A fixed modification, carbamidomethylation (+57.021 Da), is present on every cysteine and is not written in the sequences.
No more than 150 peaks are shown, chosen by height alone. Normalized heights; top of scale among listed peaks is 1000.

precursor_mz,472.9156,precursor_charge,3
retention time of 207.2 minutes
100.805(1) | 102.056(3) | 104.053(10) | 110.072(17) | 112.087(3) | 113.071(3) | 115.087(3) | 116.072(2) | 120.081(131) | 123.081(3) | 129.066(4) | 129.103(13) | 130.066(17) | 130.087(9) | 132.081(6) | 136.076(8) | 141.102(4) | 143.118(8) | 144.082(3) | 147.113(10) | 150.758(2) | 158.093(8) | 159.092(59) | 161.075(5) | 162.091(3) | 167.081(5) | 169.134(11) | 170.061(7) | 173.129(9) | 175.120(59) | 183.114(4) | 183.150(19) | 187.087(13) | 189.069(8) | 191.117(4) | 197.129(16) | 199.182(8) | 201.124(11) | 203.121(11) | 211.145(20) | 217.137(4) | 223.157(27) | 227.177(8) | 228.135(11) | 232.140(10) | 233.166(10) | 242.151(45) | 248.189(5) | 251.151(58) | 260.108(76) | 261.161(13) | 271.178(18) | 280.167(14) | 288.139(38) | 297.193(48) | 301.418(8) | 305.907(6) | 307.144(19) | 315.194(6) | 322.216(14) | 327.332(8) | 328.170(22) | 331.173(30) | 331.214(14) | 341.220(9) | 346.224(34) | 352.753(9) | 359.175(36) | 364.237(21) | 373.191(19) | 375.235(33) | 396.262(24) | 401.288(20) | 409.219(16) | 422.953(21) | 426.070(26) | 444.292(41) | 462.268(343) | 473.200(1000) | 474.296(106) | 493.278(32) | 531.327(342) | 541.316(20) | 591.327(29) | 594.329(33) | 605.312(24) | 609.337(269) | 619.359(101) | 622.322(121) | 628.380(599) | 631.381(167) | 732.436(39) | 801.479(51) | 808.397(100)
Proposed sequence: HLLEEWFSSIR (0.99)
Mods: none
Calculated mass: 1415.7197 Da
Bond coverage: 8 of 10
Protein's organism: Toxoplasma gondii
Observed mass: 1415.725 Da
Ions assigned: 102.06 imm(E), 110.07 imm(H), 112.09 imm(R-NH3), 120.08 imm(F), 158.09 y(1)-NH3, 159.09 imm(W), 175.12 y(1), 223.16 a(2), 251.15 b(2), 271.18 y(2)-NH3, 346.22 b(3)-H2O, 364.24 b(3), 375.24 y(3), 462.27 y(4), 493.28 b(4), 591.33 y(5)-H2O, 594.33 a(5), 609.34 y(5), 622.32 b(5), 808.40 b(6)

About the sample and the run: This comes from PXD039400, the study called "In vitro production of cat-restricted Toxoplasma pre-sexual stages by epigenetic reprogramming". Species in the dataset: Homo sapiens and Toxoplasma gondii RH. The sample: strain: RH AP2XII-1 mAID / AP2XI-2 mAID; material: infected human foreskin fibroblast cells; genotype: AP2XII-1 and AP2XI-2 conditional double knockdown (auxin-inducible degron); treatment: indole-3-acetic acid (AP2 depletion); time: 48 h; medium: DMEM with 10% fetal bovine serum. The sample was digested using trypsin. MS/MS acquired on Q Exactive HF.